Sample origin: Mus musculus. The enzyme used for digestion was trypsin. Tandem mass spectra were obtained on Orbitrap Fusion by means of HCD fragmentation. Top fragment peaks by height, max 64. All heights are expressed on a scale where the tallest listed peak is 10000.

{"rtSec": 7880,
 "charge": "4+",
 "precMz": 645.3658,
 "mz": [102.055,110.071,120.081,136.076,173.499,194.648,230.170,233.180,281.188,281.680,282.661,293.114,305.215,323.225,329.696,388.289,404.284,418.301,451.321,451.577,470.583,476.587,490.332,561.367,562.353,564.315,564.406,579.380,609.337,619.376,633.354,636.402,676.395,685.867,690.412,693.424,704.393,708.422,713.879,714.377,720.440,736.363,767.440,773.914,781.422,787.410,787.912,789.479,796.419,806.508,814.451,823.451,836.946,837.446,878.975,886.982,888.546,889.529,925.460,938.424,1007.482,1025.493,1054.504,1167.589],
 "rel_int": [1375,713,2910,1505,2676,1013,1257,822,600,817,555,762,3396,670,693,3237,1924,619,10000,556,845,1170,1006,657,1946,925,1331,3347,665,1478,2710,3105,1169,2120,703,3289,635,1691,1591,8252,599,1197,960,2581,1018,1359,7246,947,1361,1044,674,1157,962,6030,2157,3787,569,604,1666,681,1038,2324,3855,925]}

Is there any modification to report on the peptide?
Yes, this peptide carries a TMTpro tag on the N-terminus, carbamidomethylation on C2, a TMTpro tag on K7 and a TMTpro tag on K15.

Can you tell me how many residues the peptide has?
15 residues in total.

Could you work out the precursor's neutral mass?
2577.434 Da, the result of (m/z minus 1.00728) times 4.

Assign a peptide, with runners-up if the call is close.
#1 [TMTpro]-VC[Carbamidomethyl]GDSDK[TMTpro]GFVVINQK[TMTpro]: 0.99

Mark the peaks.
y(1) (451.32) | y(2) (579.38) | y(3) (693.42) | y(4) (806.51) | b(1) (404.28) | b(2) (564.32) | b(4) (736.36) | b(6) (938.42) | b(7)(2+) (685.87) | b(8)(2+) (714.38) | b(9)(2+) (787.91) | b(10)(2+) (837.45) | b(11)(2+) (886.98) | y(2)-H2O (561.37) | y(2)-NH3 (562.35) | y(2)-NH3(2+) (281.68) | y(3)-NH3 (676.40) | y(4)-NH3 (789.48) | y(5)-NH3 (888.55) | internal K[TMTpro]G (490.33) | immonium F (120.08) | whole tag (305.22)

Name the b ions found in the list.
b1, b2, b4, b6, b7, b8, b9, b10 and b11.

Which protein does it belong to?
T-complex protein 1 subunit zeta (Cct6a, P80317), residues 281 to 295.